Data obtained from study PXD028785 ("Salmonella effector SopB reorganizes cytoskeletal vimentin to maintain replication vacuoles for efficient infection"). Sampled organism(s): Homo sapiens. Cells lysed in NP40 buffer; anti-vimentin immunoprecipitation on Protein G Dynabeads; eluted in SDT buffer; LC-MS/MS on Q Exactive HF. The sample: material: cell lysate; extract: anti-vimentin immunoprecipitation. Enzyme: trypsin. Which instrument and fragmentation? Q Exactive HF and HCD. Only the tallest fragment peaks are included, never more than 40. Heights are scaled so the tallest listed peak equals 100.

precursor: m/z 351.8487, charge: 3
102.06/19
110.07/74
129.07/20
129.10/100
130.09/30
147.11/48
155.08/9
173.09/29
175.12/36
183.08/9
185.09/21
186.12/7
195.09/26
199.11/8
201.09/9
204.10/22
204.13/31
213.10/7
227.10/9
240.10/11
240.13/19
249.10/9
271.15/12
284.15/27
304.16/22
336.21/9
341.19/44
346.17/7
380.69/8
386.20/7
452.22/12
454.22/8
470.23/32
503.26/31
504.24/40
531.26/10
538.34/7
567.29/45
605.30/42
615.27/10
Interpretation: KEQTPEHGK
How sure: high, 99%
Next best: -
Modifications: none
Formula: C44H72N14O16
Backbone bonds with an ion: 6 of 8
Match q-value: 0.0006
Protein match: Ribosomal L1 domain-containing protein 1 (RSL1D1, O76021)
Residues: 337-345
Species: Homo sapiens
Residues whose order the peaks leave open: K1-Q3
Identified fragments: 102.06 [imm E] | 110.07 [imm H] | 129.10 [y1-H2O] | 130.09 [y1-NH3] | 147.11 [y1] | 185.09 [b3-NH3 2+] | 186.12 [y2-H2O] | 195.09 [int(HG)] | 199.11 [int(TP)] | 204.13 [y2] | 227.10 [int(PE)] | 240.13 [b2-H2O] | 284.15 [y5 2+] | 341.19 [y3] | 346.17 [p-NH3 3+] | 386.20 [b3] | 452.22 [y4-H2O] | 454.22 [b8 2+] | 470.23 [y4] | 567.29 [y5]